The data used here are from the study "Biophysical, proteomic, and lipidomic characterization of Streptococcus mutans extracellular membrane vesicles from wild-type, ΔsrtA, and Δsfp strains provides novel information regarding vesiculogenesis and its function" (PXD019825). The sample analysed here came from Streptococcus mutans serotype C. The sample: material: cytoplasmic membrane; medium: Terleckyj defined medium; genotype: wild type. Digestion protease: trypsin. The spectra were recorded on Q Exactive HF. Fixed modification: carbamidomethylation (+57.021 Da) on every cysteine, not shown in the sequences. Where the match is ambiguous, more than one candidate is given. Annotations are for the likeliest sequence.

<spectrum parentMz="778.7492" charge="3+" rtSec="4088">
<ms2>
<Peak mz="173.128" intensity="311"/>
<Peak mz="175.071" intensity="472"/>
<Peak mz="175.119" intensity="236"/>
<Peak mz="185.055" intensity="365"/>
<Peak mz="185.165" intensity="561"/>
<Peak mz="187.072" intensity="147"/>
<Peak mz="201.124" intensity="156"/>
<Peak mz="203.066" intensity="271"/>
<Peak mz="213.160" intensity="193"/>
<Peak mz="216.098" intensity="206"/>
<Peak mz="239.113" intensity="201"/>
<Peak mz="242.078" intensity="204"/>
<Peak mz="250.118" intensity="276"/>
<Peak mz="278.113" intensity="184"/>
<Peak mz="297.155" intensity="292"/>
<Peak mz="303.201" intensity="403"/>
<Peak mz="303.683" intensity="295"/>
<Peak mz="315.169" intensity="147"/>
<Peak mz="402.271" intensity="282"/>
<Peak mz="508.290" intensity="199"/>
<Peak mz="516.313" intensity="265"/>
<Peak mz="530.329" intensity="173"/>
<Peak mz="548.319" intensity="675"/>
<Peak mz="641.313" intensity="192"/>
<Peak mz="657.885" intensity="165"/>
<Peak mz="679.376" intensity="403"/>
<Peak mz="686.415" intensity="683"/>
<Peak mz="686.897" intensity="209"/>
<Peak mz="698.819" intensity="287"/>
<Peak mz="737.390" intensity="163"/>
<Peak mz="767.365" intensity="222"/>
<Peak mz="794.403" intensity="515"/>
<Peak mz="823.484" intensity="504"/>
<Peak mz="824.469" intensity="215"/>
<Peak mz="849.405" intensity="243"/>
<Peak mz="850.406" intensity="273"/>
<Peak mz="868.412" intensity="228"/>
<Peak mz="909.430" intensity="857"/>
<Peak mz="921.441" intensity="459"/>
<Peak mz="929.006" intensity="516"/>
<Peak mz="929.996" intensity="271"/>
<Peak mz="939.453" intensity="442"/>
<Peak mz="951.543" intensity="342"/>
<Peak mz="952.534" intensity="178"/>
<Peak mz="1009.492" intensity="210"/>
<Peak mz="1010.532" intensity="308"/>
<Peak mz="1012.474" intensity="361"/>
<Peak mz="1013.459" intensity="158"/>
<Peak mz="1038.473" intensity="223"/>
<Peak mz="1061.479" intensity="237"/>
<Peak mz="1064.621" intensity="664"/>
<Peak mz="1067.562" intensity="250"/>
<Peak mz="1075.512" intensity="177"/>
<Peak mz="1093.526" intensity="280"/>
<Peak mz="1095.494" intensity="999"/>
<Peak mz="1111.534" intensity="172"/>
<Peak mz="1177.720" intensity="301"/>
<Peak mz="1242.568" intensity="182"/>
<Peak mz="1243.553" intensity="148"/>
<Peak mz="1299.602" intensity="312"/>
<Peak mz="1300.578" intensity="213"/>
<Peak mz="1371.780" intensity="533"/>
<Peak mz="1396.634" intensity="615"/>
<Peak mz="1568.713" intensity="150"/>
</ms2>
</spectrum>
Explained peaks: [(175.119, "y1+"), (530.329, "y4+"), (686.415, "y6+"), (823.484, "y7+"), (951.543, "y8+"), (1064.621, "y9+"), (1177.720, "y10+"), (657.885, "y11++"), (1371.780, "y12+"), (929.006, "y17++"), (1010.532, "y18++"), (1067.562, "y19++"), (201.124, "b2+"), (315.169, "b3+"), (297.155, "b3-H2O+"), (173.128, "a2+")]
Leading candidate: VTNYGNNSIGHILQHGVILER (very strong, 99%)
Chemical formula: C102H164N32O31
Monoisotopic mass: 2333.2240 Da
Precursor mass error: +0.7 ppm
Share of listed intensity explained: 27%
Bond coverage: 12 of 20
Organism: Streptococcus mutans